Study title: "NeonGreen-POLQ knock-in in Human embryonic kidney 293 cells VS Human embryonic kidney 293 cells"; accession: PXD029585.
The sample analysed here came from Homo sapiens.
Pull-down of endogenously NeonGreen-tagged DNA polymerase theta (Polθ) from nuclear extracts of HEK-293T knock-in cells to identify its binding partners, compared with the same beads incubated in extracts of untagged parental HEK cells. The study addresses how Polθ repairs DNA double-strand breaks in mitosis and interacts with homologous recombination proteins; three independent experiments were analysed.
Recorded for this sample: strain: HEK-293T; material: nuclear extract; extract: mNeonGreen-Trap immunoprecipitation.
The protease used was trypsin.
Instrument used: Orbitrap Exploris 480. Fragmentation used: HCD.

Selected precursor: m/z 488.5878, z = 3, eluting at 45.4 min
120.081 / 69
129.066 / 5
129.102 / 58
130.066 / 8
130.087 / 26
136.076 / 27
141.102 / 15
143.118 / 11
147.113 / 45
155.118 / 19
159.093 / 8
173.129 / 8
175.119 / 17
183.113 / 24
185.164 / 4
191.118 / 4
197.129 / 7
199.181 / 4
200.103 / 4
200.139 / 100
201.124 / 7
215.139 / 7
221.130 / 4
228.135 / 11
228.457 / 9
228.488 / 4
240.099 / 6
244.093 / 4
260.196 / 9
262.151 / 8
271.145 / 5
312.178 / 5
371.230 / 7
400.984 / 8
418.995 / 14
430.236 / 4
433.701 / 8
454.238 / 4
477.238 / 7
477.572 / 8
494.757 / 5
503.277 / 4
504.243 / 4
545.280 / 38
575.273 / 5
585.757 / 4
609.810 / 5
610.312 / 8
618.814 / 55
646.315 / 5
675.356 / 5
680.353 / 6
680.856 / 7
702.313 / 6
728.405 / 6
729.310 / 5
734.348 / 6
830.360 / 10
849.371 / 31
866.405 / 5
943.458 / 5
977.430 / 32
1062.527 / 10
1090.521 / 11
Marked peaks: 120.081 (immonium F); 129.102 (y1-H2O); 130.087 (y1-NH3); 147.113 (y1); 200.139 (a2); 228.135 (b2); 244.093 (int. DQ); 260.196 (y2); 371.230 (y3-NH3); 430.236 (y7++); 494.757 (y8++); 545.280 (y9++); 609.810 (y10-H2O++); 618.814 (y10++); 675.356 (y11++); 943.458 (b8-H2O)
Putative peptide: NIFTERAEDQIK
Conf.: near certain
Competing matches: none
Modified residues: none
Theoretical neutral mass: 1462.7416 Da
Intensity explained: 51%
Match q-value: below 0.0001
From protein: Probable helicase senataxin (SETX, Q7Z333)
Protein positions: 695-706
Protein's organism: Homo sapiens
Observed mass: 1462.742 Da
Residues whose order the peaks leave open: R6-Q10